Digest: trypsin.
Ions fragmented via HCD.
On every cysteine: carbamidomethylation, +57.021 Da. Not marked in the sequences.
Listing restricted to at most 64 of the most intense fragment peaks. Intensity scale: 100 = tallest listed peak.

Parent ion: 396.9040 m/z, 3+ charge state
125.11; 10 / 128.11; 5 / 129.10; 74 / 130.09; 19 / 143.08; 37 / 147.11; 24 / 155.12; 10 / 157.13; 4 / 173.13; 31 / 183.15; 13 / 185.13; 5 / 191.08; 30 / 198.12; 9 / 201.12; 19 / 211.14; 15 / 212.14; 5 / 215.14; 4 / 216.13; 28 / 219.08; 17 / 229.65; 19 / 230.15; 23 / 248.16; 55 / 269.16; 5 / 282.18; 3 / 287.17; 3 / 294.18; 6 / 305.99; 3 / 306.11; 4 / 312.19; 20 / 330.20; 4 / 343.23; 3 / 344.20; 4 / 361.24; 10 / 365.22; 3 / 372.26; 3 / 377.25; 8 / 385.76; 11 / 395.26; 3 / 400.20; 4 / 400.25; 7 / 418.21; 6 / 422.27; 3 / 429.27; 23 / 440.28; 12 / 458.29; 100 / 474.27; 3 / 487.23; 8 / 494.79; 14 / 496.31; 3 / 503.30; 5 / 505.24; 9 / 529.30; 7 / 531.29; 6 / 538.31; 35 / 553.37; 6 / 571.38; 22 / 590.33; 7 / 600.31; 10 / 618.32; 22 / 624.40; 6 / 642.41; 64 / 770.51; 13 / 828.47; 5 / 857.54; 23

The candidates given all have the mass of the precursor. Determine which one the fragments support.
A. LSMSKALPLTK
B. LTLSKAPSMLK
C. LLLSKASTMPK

The answer is A. Matching the b and y ions to the spectrum gives 16 for A, 3 for B and 2 for C.

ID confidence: 99%
Fragment assignments:
129.10: y1-H2O
130.09: y1-NH3
147.11: y1
157.13: AL-CO internal
173.13: a2
183.15: LP-CO internal
185.13: AL internal
191.08: SM-CO internal
198.12: SK-H2O internal
201.12: b2
211.14: LP internal
215.14: LT internal
216.13: SK internal
219.08: SM internal
229.65: y4++
230.15: y2-H2O
248.16: y2
269.16: SKA-H2O internal
282.18: ALP internal
287.17: SKA internal
294.18: PLT-H2O internal
306.11: SMS internal
312.19: PLT internal
330.20: y9+++
343.23: y3-H2O
361.24: y3
377.25: y7-NH3++
385.76: y7++
395.26: ALPL internal
400.25: SKAL internal
418.21: MSKA internal
429.27: y8++
440.28: y4-H2O
458.29: y4
494.79: y9++
529.30: y10-H2O++
538.31: y10++
553.37: y5-H2O
571.38: y5
590.33: a6
600.31: b6-H2O
618.32: b6
624.40: y6-H2O
642.41: y6
770.51: y7
828.47: b8
857.54: y8